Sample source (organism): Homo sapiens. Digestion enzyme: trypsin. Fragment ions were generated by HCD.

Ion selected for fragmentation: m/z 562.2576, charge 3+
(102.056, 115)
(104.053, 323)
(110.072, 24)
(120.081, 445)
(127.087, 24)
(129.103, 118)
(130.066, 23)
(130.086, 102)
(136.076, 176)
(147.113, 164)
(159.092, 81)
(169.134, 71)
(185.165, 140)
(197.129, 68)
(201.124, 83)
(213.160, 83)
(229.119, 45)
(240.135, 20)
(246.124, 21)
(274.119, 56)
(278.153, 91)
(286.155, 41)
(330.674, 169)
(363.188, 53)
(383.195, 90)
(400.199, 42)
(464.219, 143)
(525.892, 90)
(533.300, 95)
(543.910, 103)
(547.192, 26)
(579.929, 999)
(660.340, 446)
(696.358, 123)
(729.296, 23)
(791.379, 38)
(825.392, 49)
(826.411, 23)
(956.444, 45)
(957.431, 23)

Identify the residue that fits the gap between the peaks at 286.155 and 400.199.
Delta = 114.044; match: asparagine (N) (residue mass 114.043).

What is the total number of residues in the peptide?
It has 14 residues.

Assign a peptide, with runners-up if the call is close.
VWNMDTFMPVGEMK 0.99

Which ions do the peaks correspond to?
660.340 y(6)
120.081 imm(F)
104.053 imm(M)
330.674 y(6) 2+
147.113 y(1)
464.219 y(4)
129.103 y(1)-H2O
102.056 imm(E)
130.086 y(1)-NH3
278.153 y(2)
383.195 PVGE internal
159.092 imm(W)
169.134 PV-CO internal
197.129 PV internal
400.199 b(3)
286.155 b(2)
791.379 y(7)